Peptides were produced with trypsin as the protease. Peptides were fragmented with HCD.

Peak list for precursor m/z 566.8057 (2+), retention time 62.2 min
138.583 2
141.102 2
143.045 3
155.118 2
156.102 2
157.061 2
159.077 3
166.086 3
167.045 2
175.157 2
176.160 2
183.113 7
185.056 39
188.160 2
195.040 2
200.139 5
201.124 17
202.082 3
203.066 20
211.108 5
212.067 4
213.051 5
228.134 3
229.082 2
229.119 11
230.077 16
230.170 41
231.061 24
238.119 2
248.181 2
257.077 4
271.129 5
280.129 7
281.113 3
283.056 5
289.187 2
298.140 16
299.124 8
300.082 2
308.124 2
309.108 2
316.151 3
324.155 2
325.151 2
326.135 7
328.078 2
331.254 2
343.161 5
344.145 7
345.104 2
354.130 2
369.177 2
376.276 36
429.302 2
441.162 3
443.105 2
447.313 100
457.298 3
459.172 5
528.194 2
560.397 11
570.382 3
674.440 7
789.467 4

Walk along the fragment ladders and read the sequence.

For the precursor at m/z 566.8057 in charge state 2+, the neutral mass is 1131.597 Da.

y ions read from the C-terminal end; the starting point is water plus a proton (19.018):
y1 376.276: +357.258 = K(+229.16)
y2 447.313: +71.037 = A
y3 560.397: +113.084 = L/I
y4 674.440: +114.043 = N
y5 789.467: +115.027 = D
MH+ exceeds the last y ion by 343.14, corresponding to a gap (residues unknown)

b series, N-terminal end first, starting from the mass of a proton (1.007):
b2 231.061: +230.054 = maybe D + D
b3 344.145: +113.084 = L/I
b4 459.172: +115.027 = D

Reading, N- to C-terminus: [230.054]LDNLAK(tmt) (unresolved stretches are given as masses). L is written for L/I.

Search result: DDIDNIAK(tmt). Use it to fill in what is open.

The gap of 230.054 is DD, calculated 230.054.
The whole peptide comes to 1131.597 Da, against 1131.597 measured.

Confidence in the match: firm
Marked peaks:
200.139 → int NI-CO
201.124 → int DI-CO
202.082 → int DN-CO
203.066 → a2
213.051 → b2-H2O
228.134 → int NI
229.119 → int DI
230.077 → int DN
230.170 → whole tag
231.061 → b2
316.151 → a3
326.135 → b3-H2O
343.161 → int IDN
344.145 → b3
376.276 → y1
429.302 → y2-H2O
441.162 → b4-H2O
447.313 → y2
459.172 → b4
560.397 → y3
674.440 → y4
789.467 → y5